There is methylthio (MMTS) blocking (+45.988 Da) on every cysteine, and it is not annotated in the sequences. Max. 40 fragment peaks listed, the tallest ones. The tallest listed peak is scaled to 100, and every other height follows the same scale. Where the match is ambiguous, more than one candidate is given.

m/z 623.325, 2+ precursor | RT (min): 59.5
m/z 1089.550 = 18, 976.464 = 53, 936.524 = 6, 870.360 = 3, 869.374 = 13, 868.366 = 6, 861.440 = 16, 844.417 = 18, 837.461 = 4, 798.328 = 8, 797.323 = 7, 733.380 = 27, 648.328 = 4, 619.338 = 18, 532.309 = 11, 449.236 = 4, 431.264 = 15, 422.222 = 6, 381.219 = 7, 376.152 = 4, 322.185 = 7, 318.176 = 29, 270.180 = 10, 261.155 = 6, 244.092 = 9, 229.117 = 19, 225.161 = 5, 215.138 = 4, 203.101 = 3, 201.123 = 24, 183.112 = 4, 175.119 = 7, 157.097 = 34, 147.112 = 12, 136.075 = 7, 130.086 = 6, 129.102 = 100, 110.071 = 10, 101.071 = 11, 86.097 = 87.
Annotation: {"147.11": "y1", "261.16": "y2", "318.18": "y3", "431.26": "y4", "532.31": "y5", "619.34": "y6", "733.38": "y7", "861.44": "y8", "976.46": "y9", "1089.55": "y10", "157.10": "b2", "270.18": "b3", "130.09": "y1-NH3", "844.42": "y8-NH3", "422.22": "y8-H2O++", "129.10": "a2", "201.12": "int(LD-CO)", "215.14": "int(TL)", "229.12": "int(LD)", "244.09": "int(DQ)", "86.10": "imm(L/I)", "101.07": "imm(Q)"}
Proposed peptide: GVLDQNSTLGNK
ID confidence: very high
Mods: none; Formula: C51H88N16O20; Share of listed intensity explained: 83%; Bonds covered: 10 of 11; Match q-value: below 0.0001; Protein: Protein MON2 (MON2, P48563); Species: Saccharomyces cerevisiae; Neutral mass: 1244.635 Da

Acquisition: The origin of the sample is Saccharomyces cerevisiae. Sample conditions: material: whole cell lysate, affinity pulldown eluate; medium: YPD; time: mid-exponential phase. For digestion, trypsin was used. These spectra were measured on Q Exactive.